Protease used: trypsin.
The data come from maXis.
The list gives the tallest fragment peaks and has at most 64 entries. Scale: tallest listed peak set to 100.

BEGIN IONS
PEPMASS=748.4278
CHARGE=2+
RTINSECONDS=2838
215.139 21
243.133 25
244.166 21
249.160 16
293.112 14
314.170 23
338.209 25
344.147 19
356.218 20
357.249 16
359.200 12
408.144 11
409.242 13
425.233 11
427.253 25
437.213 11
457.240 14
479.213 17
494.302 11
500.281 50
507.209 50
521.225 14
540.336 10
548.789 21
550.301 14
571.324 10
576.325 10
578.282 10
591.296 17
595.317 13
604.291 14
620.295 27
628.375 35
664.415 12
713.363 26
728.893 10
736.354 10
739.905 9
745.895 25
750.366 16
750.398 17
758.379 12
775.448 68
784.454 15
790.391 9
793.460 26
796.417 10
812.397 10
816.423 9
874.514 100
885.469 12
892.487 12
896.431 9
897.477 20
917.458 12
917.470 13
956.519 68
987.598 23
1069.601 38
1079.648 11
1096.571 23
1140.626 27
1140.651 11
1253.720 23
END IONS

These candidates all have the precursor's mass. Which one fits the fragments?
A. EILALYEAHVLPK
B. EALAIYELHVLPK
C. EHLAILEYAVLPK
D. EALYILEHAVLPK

EILALYEAHVLPK, labeled A. Tally of matched b and y ions: 12 for A, 4 for B, 2 for C and 5 for D.

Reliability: high
Identified fragments: 215.139 a2 | 243.133 b2 | 244.166 y2 | 338.209 b3-H2O | 356.218 b3 | 357.249 y3 | 409.242 b4-H2O | 427.253 b4 | 437.213 int. EAHV | 540.336 b5 | 664.415 y6 | 739.905 p-NH3++ | 775.448 y7-H2O | 793.460 y7 | 885.469 b8-H2O | 956.519 y8 | 1069.601 y9 | 1140.651 y10 | 1253.720 y11